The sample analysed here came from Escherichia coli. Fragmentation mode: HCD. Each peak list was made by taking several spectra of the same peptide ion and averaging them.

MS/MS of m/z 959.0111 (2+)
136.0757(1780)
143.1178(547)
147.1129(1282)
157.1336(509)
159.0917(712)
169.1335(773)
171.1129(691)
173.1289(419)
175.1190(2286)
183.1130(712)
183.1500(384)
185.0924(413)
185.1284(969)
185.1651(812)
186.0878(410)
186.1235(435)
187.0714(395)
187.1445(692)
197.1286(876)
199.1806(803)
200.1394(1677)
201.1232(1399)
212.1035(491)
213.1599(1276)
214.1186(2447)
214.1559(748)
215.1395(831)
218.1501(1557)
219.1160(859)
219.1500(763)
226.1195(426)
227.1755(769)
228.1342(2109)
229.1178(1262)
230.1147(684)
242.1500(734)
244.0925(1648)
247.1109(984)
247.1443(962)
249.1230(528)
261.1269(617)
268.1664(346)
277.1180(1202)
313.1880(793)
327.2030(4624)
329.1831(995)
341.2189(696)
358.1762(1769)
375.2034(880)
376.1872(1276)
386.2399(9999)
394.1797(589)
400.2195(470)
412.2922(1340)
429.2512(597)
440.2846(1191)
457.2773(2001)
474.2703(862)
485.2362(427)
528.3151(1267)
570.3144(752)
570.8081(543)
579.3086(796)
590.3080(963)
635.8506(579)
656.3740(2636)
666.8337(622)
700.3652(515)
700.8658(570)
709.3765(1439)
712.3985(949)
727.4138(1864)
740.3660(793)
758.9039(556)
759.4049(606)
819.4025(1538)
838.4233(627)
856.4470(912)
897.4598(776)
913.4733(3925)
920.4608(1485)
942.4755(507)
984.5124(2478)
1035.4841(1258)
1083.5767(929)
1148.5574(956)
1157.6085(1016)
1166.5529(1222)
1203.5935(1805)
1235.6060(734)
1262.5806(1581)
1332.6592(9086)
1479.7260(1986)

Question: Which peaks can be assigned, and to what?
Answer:
y1 147.1129
a2 173.1289
b2-H2O 183.1130
y2-H2O 200.1394
b2 201.1232
internal-AAA 214.1186
y2 218.1501
internal-VAG 228.1342
internal-FEV-H2O 358.1762
internal-FEV 376.1872
y4 386.2399
y5 457.2773
y6 528.3151
y8 656.3740
y9 727.4138
y10 856.4470
y11 913.4733
y12 984.5124
y13 1083.5767

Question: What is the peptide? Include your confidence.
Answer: SLIMIFEVAGEAGAAAPAAK
Certainty: 99%
Also possible: none

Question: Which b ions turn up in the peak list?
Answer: b2.

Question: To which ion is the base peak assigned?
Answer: The ion observed at m/z 386.2399 is y4. It represents the last 4 residues (PAAK), charge 1+.

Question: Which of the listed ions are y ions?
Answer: y1, y2, y4, y5, y6, y8, y9, y10, y11, y12 and y13.